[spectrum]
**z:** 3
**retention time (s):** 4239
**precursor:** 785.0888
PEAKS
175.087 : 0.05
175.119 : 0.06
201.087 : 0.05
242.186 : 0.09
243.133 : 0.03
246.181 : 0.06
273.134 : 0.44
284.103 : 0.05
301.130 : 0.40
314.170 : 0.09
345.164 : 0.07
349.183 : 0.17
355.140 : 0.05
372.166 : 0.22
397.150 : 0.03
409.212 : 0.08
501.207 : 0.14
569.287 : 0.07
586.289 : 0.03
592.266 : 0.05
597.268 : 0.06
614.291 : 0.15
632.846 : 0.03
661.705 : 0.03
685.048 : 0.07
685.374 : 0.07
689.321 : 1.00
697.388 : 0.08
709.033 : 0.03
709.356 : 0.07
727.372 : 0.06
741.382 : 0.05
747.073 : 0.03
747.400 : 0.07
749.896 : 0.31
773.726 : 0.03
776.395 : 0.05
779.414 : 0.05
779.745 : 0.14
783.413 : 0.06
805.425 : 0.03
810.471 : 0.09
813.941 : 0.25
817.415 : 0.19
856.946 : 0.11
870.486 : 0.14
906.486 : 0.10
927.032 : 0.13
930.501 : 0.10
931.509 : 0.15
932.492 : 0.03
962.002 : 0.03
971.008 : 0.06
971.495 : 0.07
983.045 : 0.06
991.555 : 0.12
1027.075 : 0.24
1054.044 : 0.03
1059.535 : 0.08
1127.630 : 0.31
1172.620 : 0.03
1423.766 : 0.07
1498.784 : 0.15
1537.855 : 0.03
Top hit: NWAELIKPTQLEIKPGADSSR (99%)
Modified residues: none
Formula: C104H169N29O33
Intensity explained: 77%
Bonds covered: 15 of 20
From protein: DNA-directed RNA polymerase subunit alpha (rpoA, A1B052)
Taxon: Paracoccus denitrificans
Explained peaks: 175.119 (y1), 201.087 (AE internal), 242.186 (IK internal), 243.133 (EL internal), 273.134 (a2), 284.103 (b2-NH3), 301.130 (b2), 314.170 (AEL internal), 345.164 (y7(2+)), 349.183 (y3), 355.140 (b3-NH3), 372.166 (b3), 409.212 (y8(2+)), 501.207 (b4), 592.266 (y6), 597.268 (b5-NH3), 614.291 (b5), 685.048 (y19(3+)), 689.321 (y7), 709.356 (b6-H2O), 727.372 (b6), 741.382 (y14-NH3(2+)), 747.073 (y20(3+)), 749.896 (y14(2+)), 779.414 (p-NH3(3+)), 779.745 (p-NH3(3+) iso1), 805.425 (y15-NH3(2+)), 813.941 (y15(2+)), 817.415 (y8), 870.486 (y16(2+)), 927.032 (y17(2+)), 930.501 (y9), 983.045 (y18-NH3(2+)), 991.555 (y18(2+)), 1027.075 (y19(2+)), 1059.535 (y10), 1172.620 (y11), 1423.766 (b12), 1498.784 (y14)

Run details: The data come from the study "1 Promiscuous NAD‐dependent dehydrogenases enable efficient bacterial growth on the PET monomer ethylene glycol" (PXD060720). The sample comes from Paracoccus denitrificans SD1. Recorded for this sample: material: cells. Digestion was done with trypsin. Spectra were acquired by HCD fragmentation; the instrument was Orbitrap Exploris 480.